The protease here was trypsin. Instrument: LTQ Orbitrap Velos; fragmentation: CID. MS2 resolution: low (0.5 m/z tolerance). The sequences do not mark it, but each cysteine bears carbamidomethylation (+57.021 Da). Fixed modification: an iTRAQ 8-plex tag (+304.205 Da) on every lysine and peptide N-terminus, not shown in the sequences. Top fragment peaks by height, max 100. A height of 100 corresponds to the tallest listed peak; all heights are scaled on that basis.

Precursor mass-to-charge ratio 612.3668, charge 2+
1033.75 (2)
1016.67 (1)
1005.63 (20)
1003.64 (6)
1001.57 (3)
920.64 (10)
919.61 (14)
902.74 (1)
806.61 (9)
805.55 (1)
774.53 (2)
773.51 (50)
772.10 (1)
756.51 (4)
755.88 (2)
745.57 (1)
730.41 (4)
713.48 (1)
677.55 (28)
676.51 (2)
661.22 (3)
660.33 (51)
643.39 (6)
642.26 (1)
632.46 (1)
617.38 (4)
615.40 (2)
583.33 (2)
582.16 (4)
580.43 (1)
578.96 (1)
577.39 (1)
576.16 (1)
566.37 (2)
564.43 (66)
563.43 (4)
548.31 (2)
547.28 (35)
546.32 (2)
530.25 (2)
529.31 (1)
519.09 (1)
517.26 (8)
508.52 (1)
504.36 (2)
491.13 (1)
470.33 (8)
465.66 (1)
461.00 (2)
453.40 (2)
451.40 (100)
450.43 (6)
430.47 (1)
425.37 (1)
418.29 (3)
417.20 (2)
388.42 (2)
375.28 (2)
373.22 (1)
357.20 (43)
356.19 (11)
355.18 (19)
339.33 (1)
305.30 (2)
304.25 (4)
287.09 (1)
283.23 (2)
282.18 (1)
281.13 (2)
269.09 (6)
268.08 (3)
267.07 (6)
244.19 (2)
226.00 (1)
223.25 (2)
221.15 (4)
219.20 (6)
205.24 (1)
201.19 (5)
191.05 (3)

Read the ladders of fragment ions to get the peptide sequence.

Charge 2+ and m/z 612.3668 put the neutral mass of the precursor at 1222.719 Da.

For the y series, read from the C-terminus and start from water plus a proton (19.018):
y2 304.25: +285.23 = possibly E + R, or V + W
y3 451.40: +147.15 = F
y4 564.43: +113.03 = L/I
y5 677.55: +113.12 = L/I
y6 806.61: +129.06 = E
From: last y ion; to: whole peptide (MH+); difference: 417.12 = L/I with the terminal +304.21

b fragments, read from the N-terminus, starting with one proton (1.007):
b1 418.29: +417.28 = L/I with the terminal +304.21
b2 547.28: +128.99 = E
b3 660.33: +113.05 = L/I
b4 773.51: +113.18 = L/I
Step from the final b ion to the whole peptide (MH+ - H2O): 432.21 = perhaps K(+304.21)

These steps get as far as LELLF<gap 285.23>, leaving the gaps open. L = Leu or Ile.

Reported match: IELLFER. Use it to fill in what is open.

The gap of 285.23 is ER, calculated 285.144.
Whole peptide: calculated 1222.723 Da, measured 1222.719.

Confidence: near certain, 99%
Peak labels: 304.25 -> y2, 418.29 -> b1, 451.40 -> y3, 546.32 -> y4-H2O, 547.28 -> b2, 548.31 -> b2 13C, 564.43 -> y4, 660.33 -> b3, 661.22 -> b3 13C, 677.55 -> y5, 773.51 -> b4, 774.53 -> b4 13C, 806.61 -> y6